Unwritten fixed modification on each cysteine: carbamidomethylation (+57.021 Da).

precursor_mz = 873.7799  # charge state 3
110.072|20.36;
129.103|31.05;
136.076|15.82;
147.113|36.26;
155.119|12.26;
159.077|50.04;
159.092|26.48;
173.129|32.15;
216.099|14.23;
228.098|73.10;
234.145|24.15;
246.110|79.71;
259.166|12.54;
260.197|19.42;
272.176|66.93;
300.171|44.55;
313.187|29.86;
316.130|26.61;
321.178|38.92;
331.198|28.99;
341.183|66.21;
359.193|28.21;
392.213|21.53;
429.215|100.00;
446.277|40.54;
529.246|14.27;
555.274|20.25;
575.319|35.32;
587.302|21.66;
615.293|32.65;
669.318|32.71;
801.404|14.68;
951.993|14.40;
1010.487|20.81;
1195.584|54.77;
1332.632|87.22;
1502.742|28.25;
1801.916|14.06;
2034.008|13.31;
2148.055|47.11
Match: TGSIINMTSIVGLHGQGGQVNYASSK (near certain)
Chemical formula: C111H183N33O38S
Mass error: +2.1 ppm
Cleavages seen: 18 of 25
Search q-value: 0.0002
Protein: 3-oxoacyl-[acyl-carrier-protein] reductase (TPE_2030, S6A8V8)
Measured neutral mass: 2618.318 Da
Ions assigned:
110.072: H immonium
129.103: y1-H2O
136.076: Y immonium
147.113: y1
159.077: b2
228.098: b3-H2O
234.145: y2
246.110: b3
321.178: y3
331.198: a4
341.183: b4-H2O
359.193: b4
392.213: y4
555.274: y5
669.318: y6
801.404: y16^2
951.993: y19^2
1010.487: y10
1195.584: y12
1332.632: y13
1502.742: y15
1801.916: y18
2034.008: y20
2148.055: y21

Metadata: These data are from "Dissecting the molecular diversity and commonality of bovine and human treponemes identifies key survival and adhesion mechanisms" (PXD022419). Recorded for this sample: organism: Treponema pedis; material: cell pellet. The proteins underwent trypsin digestion. The instrument used was Q Exactive.